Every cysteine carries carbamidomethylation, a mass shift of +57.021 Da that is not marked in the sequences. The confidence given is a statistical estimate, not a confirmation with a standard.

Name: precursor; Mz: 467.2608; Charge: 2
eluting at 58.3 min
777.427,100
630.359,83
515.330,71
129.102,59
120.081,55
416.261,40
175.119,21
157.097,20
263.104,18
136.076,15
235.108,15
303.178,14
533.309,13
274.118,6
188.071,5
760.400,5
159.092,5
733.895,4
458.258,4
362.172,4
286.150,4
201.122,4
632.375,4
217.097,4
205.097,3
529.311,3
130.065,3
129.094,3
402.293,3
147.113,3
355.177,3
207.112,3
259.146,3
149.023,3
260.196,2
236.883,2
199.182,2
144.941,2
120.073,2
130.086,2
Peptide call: GVFDVLQR
Match confidence: 99%
Modifications: none | Chemical formula: C42H68N12O12 | Calculated mass: 932.5080 Da | Error: -1.0 ppm | Share of listed intensity explained: 83% | Bonds covered: 6 of 7 | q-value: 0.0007 | Observed mass: 932.507 Da
Marked peaks:
120.081 immonium F
129.102 a2
157.097 b2
175.119 y1
235.108 int(FD-CO)
263.104 int(FD)
303.178 y2
362.172 int(VFD)
416.261 y3
458.258 prec-H2O²⁺
515.330 y4
630.359 y5
760.400 y6-NH3
777.427 y6

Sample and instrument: Protease used: trypsin. The fragmentation method was HCD, and the measurements were made on Q Exactive.